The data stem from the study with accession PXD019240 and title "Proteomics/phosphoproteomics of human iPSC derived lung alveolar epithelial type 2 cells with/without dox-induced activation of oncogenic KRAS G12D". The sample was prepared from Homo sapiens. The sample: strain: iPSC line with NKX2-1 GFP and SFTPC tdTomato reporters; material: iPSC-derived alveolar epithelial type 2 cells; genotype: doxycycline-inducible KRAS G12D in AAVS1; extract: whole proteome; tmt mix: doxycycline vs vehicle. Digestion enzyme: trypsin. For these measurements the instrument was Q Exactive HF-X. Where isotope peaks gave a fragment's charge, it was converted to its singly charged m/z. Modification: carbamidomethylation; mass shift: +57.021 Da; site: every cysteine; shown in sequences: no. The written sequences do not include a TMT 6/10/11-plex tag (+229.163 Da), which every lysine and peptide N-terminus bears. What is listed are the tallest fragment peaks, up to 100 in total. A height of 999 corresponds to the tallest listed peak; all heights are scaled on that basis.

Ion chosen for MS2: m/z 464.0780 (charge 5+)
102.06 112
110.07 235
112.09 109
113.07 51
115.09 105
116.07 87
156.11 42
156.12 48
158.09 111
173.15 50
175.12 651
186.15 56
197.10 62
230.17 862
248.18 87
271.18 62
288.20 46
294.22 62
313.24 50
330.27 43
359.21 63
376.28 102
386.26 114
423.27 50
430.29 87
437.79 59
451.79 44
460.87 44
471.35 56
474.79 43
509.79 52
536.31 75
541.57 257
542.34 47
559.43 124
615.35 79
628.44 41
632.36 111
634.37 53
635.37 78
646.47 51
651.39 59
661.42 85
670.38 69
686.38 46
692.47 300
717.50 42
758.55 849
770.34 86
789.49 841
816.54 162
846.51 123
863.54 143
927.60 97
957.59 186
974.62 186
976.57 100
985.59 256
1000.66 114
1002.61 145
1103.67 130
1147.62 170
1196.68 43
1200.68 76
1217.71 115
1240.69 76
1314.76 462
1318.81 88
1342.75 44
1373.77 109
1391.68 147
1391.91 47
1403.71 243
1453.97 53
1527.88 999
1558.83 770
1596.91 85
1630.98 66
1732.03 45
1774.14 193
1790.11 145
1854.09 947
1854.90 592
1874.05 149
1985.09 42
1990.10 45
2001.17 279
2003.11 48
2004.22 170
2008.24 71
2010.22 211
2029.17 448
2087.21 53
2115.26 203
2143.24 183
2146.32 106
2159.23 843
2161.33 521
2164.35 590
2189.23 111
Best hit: KSN[Deamidated]GRPNETDIKIR
P(correct): 0.99
Molecular formula: C91[13C]12H177N26[15N]3O30; Calculated monoisotopic mass: 2315.3530 Da; Cleavages seen: 10 of 13; From protein: DNA (cytosine-5)-methyltransferase 1 (DNMT1, P26358); Location: 1004-1017; Protein's organism: Homo sapiens; Neutral mass: 2315.354 Da; Order taken from the database: S2-N3, T9-D10, I11-K12
Labelled peaks: [(102.06, "imm E"), (112.09, "imm R-NH3"), (158.09, "y_1-NH3"), (175.12, "y_1"), (230.17, "tag ion"), (271.18, "y_2-NH3"), (288.20, "y_2"), (294.22, "b_1++"), (559.43, "a_1"), (628.44, "y_3-NH3"), (646.47, "a_2"), (758.55, "y_4"), (789.49, "b_3"), (846.51, "b_4"), (957.59, "y_6-NH3"), (974.62, "y_6"), (985.59, "b_5-NH3"), (1002.61, "b_5"), (1103.67, "y_7"), (1196.68, "b_7-NH3"), (1200.68, "y_8-NH3"), (1217.71, "y_8"), (1314.76, "y_9"), (1342.75, "b_8"), (1527.88, "y_11"), (1558.83, "b_10"), (2001.17, "a_12"), (2029.17, "b_12")]